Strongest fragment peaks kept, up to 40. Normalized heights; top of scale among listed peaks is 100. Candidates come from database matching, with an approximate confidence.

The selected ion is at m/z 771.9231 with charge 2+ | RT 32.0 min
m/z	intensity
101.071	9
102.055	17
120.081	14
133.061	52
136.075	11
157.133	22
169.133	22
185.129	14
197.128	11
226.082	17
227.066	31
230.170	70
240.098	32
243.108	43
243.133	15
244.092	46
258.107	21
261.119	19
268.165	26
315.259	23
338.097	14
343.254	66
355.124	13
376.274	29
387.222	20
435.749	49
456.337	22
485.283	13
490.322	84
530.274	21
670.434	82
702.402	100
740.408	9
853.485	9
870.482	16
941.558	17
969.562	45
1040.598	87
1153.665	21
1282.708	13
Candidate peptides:
#1 [+229.1629]-LFPDAPVAIEQN, 99%
Mods: a TMT 6/10/11-plex tag on the N-terminus; Formula: C68[13C]4H112N15[15N]O21; Calculated monoisotopic mass: 1541.8292 Da; Precursor error: +1.6 ppm; Matched intensity: 69%; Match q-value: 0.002; Protein: Interleukin enhancer binding factor 3-like protein (ILF3, I3VQH4); Position in protein: 593-604; Protein's organism: Gallus gallus; Measured neutral mass: 1541.832 Da; Peptide ends: one end was not made by the enzyme; Stretches of unproven order: P3-D4, A5-V7, I9-E10
Assignments: 133.061 y1+, 261.119 y2+, 343.254 b1+, 490.322 b2+, 702.402 b4+, 969.562 b7+, 1040.598 b8+, 243.108 y2-H2O+, 244.092 y2-NH3+, 315.259 a1+, 941.558 a7+, 157.133 internal-AI-CO, 169.133 internal-PV-CO, 185.129 internal-AI, 197.128 internal-PV, 240.098 internal-EQ-H2O, 243.133 internal-IE, 258.107 internal-EQ, 268.165 internal-APV, 101.071 imm. Q, 102.055 imm. E, 120.081 imm. F, 230.170 tag ion

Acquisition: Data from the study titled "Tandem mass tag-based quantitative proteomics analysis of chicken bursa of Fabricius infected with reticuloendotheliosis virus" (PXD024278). The sample was obtained from Gallus gallus. Conditions of this sample: strain: specific-pathogen-free chicken; material: bursa of Fabricius; fraction: 8. The protease here was trypsin. Recorded with HCD fragmentation (instrument: Q Exactive Plus).